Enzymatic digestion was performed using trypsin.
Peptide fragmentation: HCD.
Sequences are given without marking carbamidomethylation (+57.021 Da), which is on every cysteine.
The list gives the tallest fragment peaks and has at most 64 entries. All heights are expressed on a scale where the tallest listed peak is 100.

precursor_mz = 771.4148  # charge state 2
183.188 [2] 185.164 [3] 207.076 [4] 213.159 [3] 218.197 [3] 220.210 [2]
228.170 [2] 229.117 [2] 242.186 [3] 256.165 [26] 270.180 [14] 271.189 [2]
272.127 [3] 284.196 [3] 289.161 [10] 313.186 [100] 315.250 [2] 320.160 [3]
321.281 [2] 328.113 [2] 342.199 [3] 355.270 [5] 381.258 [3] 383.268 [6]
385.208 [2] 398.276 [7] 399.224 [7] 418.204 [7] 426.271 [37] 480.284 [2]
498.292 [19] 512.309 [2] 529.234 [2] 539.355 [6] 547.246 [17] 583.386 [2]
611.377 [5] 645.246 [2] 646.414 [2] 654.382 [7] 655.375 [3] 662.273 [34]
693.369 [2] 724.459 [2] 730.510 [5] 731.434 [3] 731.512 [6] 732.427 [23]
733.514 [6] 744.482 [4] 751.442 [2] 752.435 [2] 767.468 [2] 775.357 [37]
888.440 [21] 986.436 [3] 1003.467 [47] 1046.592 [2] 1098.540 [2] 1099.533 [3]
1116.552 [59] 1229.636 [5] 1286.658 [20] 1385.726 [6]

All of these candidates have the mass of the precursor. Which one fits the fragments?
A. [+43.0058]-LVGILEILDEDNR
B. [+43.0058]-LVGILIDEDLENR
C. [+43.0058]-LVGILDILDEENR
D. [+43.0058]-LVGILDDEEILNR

Choice C, [+43.0058]-LVGILDILDEENR. How many b and y ions match? 11 for A, 14 for B, 18 for C and 13 for D.

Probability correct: 0.99
Labelled peaks: y2 289.161; y3 418.204; y4 547.246; y5 662.273; y6 775.357; y7 888.440; y8 1003.467; y9 1116.552; y10 1229.636; y11 1286.658; y12 1385.726; y12^2 693.369; b2 256.165; b3 313.186; b4 426.271; b5 539.355; b6 654.382; b7 767.468; y4-H2O 529.234; y5-NH3 645.246; y8-NH3 986.436; y9-H2O 1098.540; y9-NH3 1099.533; a2 228.170; a4 398.276; int(LD) 229.117; int(VGI) 270.180; int(GIL) 284.196; int(VGIL) 383.268; int(GILD) 399.224